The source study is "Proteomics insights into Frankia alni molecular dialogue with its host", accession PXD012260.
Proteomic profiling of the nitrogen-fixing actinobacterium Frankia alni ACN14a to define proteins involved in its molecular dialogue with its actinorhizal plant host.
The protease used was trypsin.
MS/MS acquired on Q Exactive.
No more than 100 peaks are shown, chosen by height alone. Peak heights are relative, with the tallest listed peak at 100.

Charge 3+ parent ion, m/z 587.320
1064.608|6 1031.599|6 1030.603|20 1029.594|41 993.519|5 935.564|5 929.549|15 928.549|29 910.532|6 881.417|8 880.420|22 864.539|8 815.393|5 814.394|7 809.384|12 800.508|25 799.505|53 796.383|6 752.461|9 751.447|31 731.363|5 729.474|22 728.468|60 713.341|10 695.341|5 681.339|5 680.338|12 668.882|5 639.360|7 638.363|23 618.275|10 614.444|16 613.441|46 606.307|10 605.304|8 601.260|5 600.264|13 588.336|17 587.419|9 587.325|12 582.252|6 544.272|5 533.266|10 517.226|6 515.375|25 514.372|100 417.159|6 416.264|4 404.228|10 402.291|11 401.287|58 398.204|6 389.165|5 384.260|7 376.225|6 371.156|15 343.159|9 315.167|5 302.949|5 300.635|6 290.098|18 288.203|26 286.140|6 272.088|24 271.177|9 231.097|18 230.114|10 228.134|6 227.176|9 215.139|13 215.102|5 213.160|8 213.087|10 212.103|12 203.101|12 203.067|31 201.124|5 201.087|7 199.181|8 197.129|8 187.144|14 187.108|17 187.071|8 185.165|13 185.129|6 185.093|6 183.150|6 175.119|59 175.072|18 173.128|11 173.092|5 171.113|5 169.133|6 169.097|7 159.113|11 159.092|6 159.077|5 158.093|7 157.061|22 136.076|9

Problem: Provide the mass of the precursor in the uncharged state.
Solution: Subtract 1.00728 from the m/z and multiply the result by 3: 1758.938 Da.

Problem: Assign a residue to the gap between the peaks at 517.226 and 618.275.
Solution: They sit 101.049 apart, and that matches threonine (T) (residue mass 101.048).

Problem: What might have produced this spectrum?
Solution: {"SDSVQTLTEADVILLR": 0.99}

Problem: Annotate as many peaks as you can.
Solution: 158.093 = y1-NH3+ | 159.077 = int(AD-CO) | 159.113 = int(SV-CO) | 169.097 = int(SV-H2O) | 173.092 = int(EA-CO) | 175.072 = a2+ | 175.119 = y1+ | 185.165 = int(VI-CO) | 187.071 = int(AD) | 187.108 = int(SV) | 187.144 = int(TL-CO) | 197.129 = int(TL-H2O) | 199.181 = int(IL-CO) | 201.087 = int(EA) | 203.067 = b2+ | 203.101 = int(TE-CO) | 212.103 = int(QT-H2O) | 213.087 = int(TE-H2O) | 213.160 = int(VI) | 215.102 = int(DV) | 215.139 = int(TL) | 227.176 = int(IL) | 228.134 = int(VQ) | 230.114 = int(QT) | 231.097 = int(TE) | 271.177 = y2-NH3+ | 272.088 = b3-H2O+ | 286.140 = int(ADV) | 288.203 = y2+ | 290.098 = b3+ | 315.167 = int(SVQ) | 371.156 = b4-H2O+ | 384.260 = y3-NH3+ | 389.165 = b4+ | 401.287 = y3+ | 402.291 = y3+ 13C | 417.159 = int(TEAD) | 514.372 = y4+ | 515.375 = y4+ 13C | 517.226 = b5+ | 600.264 = b6-H2O+ | 613.441 = y5+ | 614.444 = y5+ 13C | 618.275 = b6+ | 713.341 = b7-H2O+ | 728.468 = y6+ | 729.474 = y6+ 13C | 731.363 = b7+ | 799.505 = y7+ | 800.508 = y7+ 13C | 814.394 = b8-H2O+ | 815.393 = b8-H2O+ 13C | 910.532 = y8-H2O+ | 928.549 = y8+ | 929.549 = y8+ 13C | 1029.594 = y9+ | 1030.603 = y9+ 13C | 1031.599 = y9+ 13C2

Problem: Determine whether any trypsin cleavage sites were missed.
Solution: It has none.

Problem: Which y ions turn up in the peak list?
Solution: y1, y2, y3, y4, y5, y6, y7, y8 and y9.